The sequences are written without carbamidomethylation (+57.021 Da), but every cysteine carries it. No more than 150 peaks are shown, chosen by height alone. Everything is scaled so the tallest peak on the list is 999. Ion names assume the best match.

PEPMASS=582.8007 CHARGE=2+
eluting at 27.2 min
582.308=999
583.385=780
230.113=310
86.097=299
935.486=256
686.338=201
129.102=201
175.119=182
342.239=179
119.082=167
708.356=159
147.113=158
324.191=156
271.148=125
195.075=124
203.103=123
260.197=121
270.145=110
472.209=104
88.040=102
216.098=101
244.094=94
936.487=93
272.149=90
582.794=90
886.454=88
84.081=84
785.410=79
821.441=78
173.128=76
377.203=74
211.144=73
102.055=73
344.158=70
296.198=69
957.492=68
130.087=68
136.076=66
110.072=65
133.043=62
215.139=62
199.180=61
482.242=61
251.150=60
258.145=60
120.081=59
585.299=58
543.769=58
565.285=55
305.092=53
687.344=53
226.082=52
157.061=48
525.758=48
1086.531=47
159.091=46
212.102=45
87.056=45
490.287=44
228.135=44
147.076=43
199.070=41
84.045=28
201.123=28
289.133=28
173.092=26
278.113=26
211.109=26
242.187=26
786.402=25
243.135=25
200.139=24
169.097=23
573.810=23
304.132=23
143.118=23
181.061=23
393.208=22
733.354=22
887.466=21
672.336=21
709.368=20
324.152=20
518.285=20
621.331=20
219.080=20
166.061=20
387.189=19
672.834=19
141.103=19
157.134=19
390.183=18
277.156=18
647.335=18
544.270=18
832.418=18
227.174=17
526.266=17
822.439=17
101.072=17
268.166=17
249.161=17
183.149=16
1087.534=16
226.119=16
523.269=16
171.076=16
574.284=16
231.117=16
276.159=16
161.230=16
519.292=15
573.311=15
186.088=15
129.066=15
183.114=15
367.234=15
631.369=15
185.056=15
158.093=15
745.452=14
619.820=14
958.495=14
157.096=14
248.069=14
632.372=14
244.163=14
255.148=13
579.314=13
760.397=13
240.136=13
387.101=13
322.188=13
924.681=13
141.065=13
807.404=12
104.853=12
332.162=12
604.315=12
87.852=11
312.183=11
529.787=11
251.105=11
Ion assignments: y1 (147.113) | y2 (276.159) | y3 (377.203) | y4 (490.287) | y5 (621.331) | y6 (708.356) | y7 (821.441) | y8 (935.486) | b2 (230.113) | b3 (344.158) | y1-H2O (129.102) | y1-NH3 (130.087) | y2-H2O (258.145) | y9-H2O²⁺ (523.269) | b2-H2O (212.102) | parent-NH3²⁺ (574.284) | int(LSM) (332.162) | immonium E-H2O (84.045) | immonium K-NH3 (84.081) | immonium L/I (86.097) | immonium N (87.056) | immonium Q (101.072) | immonium E (102.055) | b2 13C (231.117) | y7 13C (822.439) | y8 13C (936.487)
Peptide call: TQNLSMLTEK, probability 0.99
Modified residues: none | Monoisotopic mass: 1163.5856 Da | Backbone bonds with an ion: 8 of 9 | Neutral mass: 1163.587 Da | Order not shown by the fragments: T1-Q2
Apparently also in the isolation window: NECSGLEATVTICHR (3+, m/z 582.93): y1 (175.119) | b2 (244.094) | y3 (472.209) | y5 (686.338) | y6 (785.410) | y7 (886.454) | y8 (957.492) | y9 (1086.531)

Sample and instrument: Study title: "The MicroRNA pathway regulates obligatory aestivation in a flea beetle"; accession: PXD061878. Taxonomy: Psylliodes chrysocephalus. Whole bodies of four females pooled, urea/thiourea extraction, chloroform/methanol precipitation, trypsin digestion in RapiGest, C18 StageTip cleanup; nano-LC reversed phase on Q Exactive HF, data-dependent top-10 HCD, label-free quantification in MaxQuant. Conditions of this sample: material: whole body, adult females (pool of 4). The proteins were cleaved with trypsin. The data were collected using HCD fragmentation.